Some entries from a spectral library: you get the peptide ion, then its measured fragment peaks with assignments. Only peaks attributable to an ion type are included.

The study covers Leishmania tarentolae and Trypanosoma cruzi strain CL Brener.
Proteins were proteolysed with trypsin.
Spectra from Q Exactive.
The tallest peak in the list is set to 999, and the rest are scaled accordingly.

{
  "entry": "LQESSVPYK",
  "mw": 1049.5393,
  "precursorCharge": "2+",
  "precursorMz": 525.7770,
  "peaks": [[84.081, 32, "Imm-K-NH3"], [86.097, 999, "Imm-L/I"], [129.103, 160, "y1-H2O"], [130.087, 33, "y1-NH3"], [147.113, 116, "y1"], [197.129, 21, "int VP"], [214.155, 31, "a2"], [225.124, 154, "b2-NH3"], [233.129, 75, "int PY-CO"], [242.150, 292, "b2"], [258.109, 34, "int QE"], [261.123, 87, "int PY"], [310.176, 58, "y2"], [371.194, 40, "b3"], [389.218, 42, "y3-H2O"], [407.230, 856, "y3"], [460.230, 192, "y8-H2O 2+"], [506.297, 45, "y4"], [593.331, 43, "y5"], [680.363, 151, "y6"], [791.396, 42, "y7-H2O"], [809.406, 349, "y7"], [920.438, 97, "y8-NH3"], [937.462, 35, "y8"]]
}
Reliability: high, 99%

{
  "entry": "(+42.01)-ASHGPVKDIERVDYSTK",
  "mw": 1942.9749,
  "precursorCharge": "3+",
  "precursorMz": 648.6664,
  "peaks": [[147.113, 340, "y1"], [197.103, 119, "int SH-CO"], [225.097, 119, "int SH"], [248.160, 265, "y2"], [292.140, 65, "int HGP"], [310.151, 222, "a3"], [320.134, 171, "b3-H2O"], [335.192, 108, "y3"], [338.146, 339, "b3"], [395.167, 332, "b4"], [498.256, 356, "y4"], [555.794, 442, "y9 2+"], [581.974, 395, "y15 3+"], [591.290, 54, "b6"], [610.984, 291, "y16 3+"], [642.660, 243, "precursor-H2O 3+"], [677.354, 62, "y11 2+"], [723.873, 461, "b13 2+"], [775.416, 506, "y13 2+"], [803.927, 999, "y14 2+"], [805.402, 51, "b14 2+"], [816.395, 63, "b8-H2O"], [834.418, 203, "b8"], [839.912, 124, "b15-H2O 2+"], [848.925, 59, "b15 2+"], [890.439, 126, "b16-H2O 2+"], [899.443, 165, "b16 2+"], [1225.606, 123, "y10"]]
}
Reliability: high, 99%

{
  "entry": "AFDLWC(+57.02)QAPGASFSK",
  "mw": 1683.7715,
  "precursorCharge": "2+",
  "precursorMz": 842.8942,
  "peaks": [[120.081, 112, "Imm-F"], [159.093, 108, "Imm-W"], [191.120, 92, "a2"], [219.113, 82, "b2"], [334.139, 576, "b3"], [447.225, 120, "b4"], [468.244, 106, "y4"], [693.359, 999, "y7"], [764.396, 352, "y8"], [875.429, 89, "y9-NH3"], [1052.472, 537, "y10"], [1238.556, 334, "y11"]]
}
Reliability: high, 99%